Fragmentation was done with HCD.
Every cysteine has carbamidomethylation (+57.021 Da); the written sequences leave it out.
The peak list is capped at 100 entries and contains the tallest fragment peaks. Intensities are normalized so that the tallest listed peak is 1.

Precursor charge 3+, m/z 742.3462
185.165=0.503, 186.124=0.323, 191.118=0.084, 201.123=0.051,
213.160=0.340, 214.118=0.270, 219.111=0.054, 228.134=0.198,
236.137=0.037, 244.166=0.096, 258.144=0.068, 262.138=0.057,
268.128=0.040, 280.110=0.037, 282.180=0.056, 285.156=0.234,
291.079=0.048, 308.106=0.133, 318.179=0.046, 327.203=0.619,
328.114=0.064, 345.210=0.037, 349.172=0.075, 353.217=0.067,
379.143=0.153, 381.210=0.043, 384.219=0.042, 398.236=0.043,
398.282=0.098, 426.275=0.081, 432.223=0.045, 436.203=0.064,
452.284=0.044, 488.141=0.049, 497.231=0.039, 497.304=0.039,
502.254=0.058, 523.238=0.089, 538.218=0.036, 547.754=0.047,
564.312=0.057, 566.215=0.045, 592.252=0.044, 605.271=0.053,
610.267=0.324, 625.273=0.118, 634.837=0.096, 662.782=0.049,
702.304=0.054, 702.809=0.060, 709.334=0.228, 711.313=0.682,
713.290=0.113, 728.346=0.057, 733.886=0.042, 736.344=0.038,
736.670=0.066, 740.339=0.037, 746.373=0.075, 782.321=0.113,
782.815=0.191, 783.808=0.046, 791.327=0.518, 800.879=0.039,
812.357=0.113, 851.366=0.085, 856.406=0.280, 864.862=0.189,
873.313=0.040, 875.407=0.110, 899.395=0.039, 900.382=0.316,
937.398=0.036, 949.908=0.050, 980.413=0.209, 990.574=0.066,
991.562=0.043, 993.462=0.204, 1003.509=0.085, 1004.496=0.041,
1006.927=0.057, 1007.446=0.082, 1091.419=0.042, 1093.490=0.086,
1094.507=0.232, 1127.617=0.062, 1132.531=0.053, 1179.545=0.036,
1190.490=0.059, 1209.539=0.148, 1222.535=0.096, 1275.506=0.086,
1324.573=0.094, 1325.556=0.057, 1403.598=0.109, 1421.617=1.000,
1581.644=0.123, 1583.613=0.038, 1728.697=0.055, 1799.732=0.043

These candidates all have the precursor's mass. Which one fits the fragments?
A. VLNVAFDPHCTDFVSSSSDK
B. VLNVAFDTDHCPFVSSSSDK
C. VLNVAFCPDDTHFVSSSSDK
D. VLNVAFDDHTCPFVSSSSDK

Result: C, VLNVAFCPDDTHFVSSSSDK. Series b and y, matched ions: 19 for A, 19 for B, 29 for C and 19 for D.

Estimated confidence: almost certain
Peak assignments: 1421.62 = y13; 711.31 = y13++; 327.20 = b3; 791.33 = y14++; 185.17 = a2; 213.16 = b2; 610.27 = y6; 186.12 = int NV-CO; 900.38 = y16++; 856.41 = y8; 214.12 = int NV; 285.16 = int NVA; 1094.51 = y10; 709.33 = y7; 993.46 = y9; 228.13 = int LN; 782.82 = y14-NH3++; 864.86 = y15++; 379.14 = int AFC; 1209.54 = y11; 308.11 = int FC; 1581.64 = y14; 713.29 = int PDDTHF; 782.32 = y14-H2O++; 1403.60 = y13-H2O; 1324.57 = y12; 523.24 = y5; 191.12 = int AF-CO; 426.28 = b4; 349.17 = y3; 736.67 = prec-NH3+++; 328.11 = int PDD; 436.20 = y4; 702.81 = y13-NH3++; 1006.93 = y18++; 262.14 = y2; 1728.70 = y15; 219.11 = int AF; 702.30 = y13-H2O++; 605.27 = y11++; 949.91 = y17++; 662.78 = y12++; 488.14 = int CPDD; 547.75 = y10++; 318.18 = int VAF; 432.22 = int NVAF; 592.25 = y6-H2O; 1799.73 = y16; 398.24 = int LNVA; 497.30 = b5; 497.23 = y9++; 736.34 = prec-H2O+++; 280.11 = int FC-CO